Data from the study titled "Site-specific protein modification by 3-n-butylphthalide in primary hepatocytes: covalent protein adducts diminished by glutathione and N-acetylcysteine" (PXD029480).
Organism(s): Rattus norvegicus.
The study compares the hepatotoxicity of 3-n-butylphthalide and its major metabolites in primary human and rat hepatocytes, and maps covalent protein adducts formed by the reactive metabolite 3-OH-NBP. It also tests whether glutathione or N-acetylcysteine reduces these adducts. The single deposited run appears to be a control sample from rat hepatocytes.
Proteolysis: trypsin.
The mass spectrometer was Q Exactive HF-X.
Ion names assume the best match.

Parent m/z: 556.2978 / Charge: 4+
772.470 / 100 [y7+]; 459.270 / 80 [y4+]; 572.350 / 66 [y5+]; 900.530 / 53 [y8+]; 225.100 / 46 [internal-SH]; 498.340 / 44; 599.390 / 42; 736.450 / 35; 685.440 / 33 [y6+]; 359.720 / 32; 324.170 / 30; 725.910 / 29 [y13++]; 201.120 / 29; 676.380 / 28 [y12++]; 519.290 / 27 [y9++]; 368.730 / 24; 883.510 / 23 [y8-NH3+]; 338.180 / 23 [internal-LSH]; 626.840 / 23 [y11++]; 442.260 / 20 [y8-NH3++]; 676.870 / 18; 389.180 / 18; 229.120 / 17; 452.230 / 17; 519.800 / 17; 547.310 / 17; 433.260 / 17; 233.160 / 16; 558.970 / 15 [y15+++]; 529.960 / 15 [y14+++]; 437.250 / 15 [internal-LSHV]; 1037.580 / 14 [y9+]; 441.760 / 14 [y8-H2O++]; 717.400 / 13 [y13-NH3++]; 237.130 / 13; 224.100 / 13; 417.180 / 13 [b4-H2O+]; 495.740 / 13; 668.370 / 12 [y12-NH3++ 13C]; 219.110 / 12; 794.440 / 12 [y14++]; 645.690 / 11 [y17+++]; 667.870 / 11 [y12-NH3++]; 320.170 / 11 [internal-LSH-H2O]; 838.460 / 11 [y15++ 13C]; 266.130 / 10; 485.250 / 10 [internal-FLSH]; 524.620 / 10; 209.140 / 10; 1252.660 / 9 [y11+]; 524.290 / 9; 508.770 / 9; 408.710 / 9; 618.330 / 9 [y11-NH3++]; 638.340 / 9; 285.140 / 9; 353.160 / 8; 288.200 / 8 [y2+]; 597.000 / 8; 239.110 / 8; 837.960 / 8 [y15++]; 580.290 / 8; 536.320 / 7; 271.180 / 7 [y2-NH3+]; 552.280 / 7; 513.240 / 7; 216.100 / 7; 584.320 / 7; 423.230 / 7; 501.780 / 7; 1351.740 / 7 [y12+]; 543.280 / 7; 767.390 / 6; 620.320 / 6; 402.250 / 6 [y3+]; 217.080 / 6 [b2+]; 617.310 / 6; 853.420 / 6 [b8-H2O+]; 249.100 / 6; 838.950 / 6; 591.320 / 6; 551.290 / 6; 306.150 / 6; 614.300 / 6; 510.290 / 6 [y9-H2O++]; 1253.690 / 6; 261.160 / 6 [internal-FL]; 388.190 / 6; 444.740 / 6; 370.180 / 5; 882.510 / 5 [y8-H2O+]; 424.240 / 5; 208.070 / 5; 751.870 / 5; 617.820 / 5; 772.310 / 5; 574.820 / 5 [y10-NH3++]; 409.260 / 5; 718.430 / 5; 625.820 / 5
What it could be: {"ESAFLSHVVSQHQSLLGNIR": 0.99}
Modifications: none | Bonds covered: 15 of 19 | Observed mass: 2221.162 Da | Order not fixed by the main ion series: E1-S2, F4-L5, S10-Q11, I19-R20